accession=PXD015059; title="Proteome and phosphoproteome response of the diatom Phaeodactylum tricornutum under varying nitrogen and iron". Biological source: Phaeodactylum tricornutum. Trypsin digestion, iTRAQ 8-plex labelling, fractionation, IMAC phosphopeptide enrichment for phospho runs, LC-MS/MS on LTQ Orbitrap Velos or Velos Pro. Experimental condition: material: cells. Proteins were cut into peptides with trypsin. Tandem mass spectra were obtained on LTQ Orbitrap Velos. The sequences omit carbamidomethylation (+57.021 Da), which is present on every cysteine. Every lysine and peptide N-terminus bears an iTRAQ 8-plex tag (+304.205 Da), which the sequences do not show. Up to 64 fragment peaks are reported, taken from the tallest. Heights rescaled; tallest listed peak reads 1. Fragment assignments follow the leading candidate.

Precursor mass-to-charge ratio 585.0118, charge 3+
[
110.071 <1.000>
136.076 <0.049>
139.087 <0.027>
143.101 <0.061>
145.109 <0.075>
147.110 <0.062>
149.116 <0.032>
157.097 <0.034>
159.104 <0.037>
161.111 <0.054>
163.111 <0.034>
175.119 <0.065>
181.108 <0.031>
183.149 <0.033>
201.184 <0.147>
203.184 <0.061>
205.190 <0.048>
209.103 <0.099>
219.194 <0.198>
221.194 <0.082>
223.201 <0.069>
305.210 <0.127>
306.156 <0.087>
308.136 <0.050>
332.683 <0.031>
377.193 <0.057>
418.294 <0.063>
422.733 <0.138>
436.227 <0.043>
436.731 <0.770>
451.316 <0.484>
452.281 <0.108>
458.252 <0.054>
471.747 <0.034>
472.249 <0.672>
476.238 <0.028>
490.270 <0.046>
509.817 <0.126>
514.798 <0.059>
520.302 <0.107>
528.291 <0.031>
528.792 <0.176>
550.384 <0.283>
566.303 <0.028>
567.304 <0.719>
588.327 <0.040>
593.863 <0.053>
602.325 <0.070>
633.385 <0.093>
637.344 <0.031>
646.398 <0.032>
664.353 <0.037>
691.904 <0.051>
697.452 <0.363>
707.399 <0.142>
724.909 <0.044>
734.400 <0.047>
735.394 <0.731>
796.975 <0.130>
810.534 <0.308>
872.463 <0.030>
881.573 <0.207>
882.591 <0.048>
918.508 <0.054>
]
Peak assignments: 451.316 = y1 | 550.384 = y2 | 697.452 = y3 | 810.534 = y4 | 881.573 = y5 | 509.817 = y6²⁺ | 593.863 = y8²⁺ | 452.281 = b1 | 567.304 = b2 | 664.353 = b3 | 735.394 = b4 | 436.731 = b5²⁺ | 472.249 = b6²⁺ | 528.792 = b7²⁺ | 602.325 = b8²⁺ | 707.399 = a4 | 181.108 = int(AH-CO) | 209.103 = int(AH) | 306.156 = int(PAH) | 377.193 = int(PAHA) | 637.344 = int(PAHALF) | 110.071 = imm(H) | 305.210 = whole tag
Call: FDPAHALFVK, probability 99%
Modified residues: only the fixed ones | Elemental formula: C70[13C]14H129N19[15N]2O19 | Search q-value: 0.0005 | Protein: Transcriptional regulator (PHATRDRAFT_48166, B7G677) | Location: 309-318 | Taxon: Phaeodactylum tricornutum | Measured neutral mass: 1752.014 Da | Order not fixed by the main ion series: none